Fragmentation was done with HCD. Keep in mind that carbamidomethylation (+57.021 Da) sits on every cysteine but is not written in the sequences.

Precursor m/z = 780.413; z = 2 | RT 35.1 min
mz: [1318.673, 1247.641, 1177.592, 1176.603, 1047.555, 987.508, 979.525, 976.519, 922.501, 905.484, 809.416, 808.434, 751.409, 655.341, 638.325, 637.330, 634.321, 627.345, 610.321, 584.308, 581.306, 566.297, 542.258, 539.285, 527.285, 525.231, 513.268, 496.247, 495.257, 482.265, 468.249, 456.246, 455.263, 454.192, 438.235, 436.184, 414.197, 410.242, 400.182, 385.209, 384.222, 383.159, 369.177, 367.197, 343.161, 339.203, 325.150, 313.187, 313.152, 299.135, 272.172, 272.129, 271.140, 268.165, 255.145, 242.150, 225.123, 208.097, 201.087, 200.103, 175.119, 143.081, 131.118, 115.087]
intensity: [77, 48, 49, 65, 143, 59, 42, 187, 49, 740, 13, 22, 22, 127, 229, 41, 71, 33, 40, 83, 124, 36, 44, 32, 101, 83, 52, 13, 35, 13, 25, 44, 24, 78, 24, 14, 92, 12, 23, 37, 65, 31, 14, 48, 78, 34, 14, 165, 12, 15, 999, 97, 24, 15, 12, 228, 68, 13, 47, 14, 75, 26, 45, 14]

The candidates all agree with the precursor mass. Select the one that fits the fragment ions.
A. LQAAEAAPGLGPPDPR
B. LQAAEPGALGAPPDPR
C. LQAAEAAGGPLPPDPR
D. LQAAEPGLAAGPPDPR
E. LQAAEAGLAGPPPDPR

Answer: A, LQAAEAAPGLGPPDPR. Matched fragment ions of the b and y series: 21 for A, 13 for B, 16 for C, 15 for D and 14 for E.

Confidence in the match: very strong
Explained peaks:
m/z 175.119: y1
m/z 272.172: y2
m/z 581.306: y5
m/z 638.325: y6
m/z 751.409: y7
m/z 808.434: y8
m/z 905.484: y9
m/z 976.519: y10
m/z 1047.555: y11
m/z 1176.603: y12
m/z 1247.641: y13
m/z 1318.673: y14
m/z 242.150: b2
m/z 313.187: b3
m/z 384.222: b4
m/z 513.268: b5
m/z 584.308: b6
m/z 655.341: b7
m/z 809.416: b9
m/z 922.501: b10
m/z 979.525: b11
m/z 255.145: y2-NH3
m/z 225.123: b2-NH3
m/z 367.197: b4-NH3
m/z 495.257: b5-H2O
m/z 566.297: b6-H2O
m/z 637.330: b7-H2O
m/z 627.345: a7
m/z 115.087: internal AA-CO
m/z 143.081: internal AA
m/z 200.103: internal QA
m/z 201.087: internal AE
m/z 268.165: internal PGL
m/z 271.140: internal QAA
m/z 339.203: internal APGL
m/z 343.161: internal AAEA
m/z 369.177: internal EAAP
m/z 400.182: internal QAAE